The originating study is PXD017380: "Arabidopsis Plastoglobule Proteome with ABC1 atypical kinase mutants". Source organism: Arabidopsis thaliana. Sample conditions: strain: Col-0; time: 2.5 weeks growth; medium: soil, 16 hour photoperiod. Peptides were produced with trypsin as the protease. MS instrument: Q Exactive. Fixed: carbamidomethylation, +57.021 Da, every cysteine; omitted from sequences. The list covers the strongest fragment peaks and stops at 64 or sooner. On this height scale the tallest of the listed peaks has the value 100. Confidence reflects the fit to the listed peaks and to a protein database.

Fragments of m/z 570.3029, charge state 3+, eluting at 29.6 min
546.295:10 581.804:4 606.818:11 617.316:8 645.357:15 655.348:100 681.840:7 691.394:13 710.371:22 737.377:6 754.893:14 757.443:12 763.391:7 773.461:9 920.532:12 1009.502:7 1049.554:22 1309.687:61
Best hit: SIAQPYEFKVGSTPGK
P(correct): 99%
Modifications: none | Formula: C78H121N19O24 | Error: +2.2 ppm | Order not shown by the fragments: S1-I2, A3-Q4, G11-K16
Labelled peaks: 546.295 y6 | 645.357 y7 | 773.461 y8 | 920.532 y9 | 1049.554 y10 | 606.818 y11^2 | 1309.687 y12 | 655.348 y12^2 | 754.893 y14^2 | 710.371 y13-18^2